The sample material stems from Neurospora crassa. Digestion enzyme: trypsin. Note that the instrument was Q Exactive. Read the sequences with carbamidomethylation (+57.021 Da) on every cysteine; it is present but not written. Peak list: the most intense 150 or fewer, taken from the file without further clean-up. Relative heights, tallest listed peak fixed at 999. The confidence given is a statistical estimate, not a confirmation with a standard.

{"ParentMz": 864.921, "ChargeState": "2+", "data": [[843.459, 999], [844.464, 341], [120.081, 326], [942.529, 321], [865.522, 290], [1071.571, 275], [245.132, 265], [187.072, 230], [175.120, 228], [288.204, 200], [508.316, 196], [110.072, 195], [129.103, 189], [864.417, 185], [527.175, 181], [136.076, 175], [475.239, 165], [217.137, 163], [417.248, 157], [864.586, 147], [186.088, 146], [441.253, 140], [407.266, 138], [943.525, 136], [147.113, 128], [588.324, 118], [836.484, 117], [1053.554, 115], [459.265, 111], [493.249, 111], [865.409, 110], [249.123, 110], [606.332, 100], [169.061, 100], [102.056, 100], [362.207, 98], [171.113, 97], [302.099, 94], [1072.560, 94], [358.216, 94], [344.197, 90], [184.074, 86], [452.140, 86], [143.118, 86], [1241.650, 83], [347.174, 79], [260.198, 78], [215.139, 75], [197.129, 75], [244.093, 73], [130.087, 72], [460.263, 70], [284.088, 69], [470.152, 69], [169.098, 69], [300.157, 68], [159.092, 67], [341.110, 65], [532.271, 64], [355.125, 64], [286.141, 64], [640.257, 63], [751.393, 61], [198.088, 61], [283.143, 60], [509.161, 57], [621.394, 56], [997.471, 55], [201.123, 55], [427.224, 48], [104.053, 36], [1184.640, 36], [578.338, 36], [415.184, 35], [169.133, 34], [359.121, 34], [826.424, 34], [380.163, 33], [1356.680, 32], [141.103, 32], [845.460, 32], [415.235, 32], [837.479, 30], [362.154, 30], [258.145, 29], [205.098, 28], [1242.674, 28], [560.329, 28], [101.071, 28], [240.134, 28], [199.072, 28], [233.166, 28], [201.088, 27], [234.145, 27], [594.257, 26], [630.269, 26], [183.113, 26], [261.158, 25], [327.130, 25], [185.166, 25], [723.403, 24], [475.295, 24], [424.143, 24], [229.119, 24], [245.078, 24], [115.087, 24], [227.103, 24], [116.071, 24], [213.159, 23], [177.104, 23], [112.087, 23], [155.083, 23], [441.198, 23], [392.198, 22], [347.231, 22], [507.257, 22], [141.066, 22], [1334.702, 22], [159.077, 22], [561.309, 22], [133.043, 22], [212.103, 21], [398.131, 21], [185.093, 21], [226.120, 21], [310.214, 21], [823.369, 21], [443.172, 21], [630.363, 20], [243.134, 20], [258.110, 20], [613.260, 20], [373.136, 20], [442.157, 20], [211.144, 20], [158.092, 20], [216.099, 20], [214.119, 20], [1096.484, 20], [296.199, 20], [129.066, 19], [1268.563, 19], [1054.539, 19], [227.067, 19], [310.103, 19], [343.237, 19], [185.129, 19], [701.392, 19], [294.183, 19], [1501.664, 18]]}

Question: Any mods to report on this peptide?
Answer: No, none.

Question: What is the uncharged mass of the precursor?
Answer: Multiplying (m/z − 1.00728) by 2 gives a neutral mass of 1727.827 Da.

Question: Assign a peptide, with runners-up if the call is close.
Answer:
* EGGEDGLEVPTLDELR (confidence 99%)

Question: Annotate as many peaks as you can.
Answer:
mz,ion
102.056,a1
112.087,R-NH3 immonium
158.092,y1-NH3
159.077,a2
169.061,b2-H2O
175.120,y1
187.072,b2
216.099,a3
244.093,b3
284.088,internal GED-H2O
286.141,internal DGL
288.204,y2
300.157,internal GLE
302.099,internal GED
355.125,b4-H2O
359.121,internal GGED
373.136,b4
415.184,internal EDGL
417.248,y3
470.152,b5-H2O
527.175,b6-H2O
532.271,y4
640.257,b7-H2O
826.424,y7-NH3
843.459,y7
844.464,y7 13C
845.460,y7 13C2
942.529,y8
943.525,y8 13C
1053.554,y9-H2O
1054.539,y9-NH3
1071.571,y9
1184.640,y10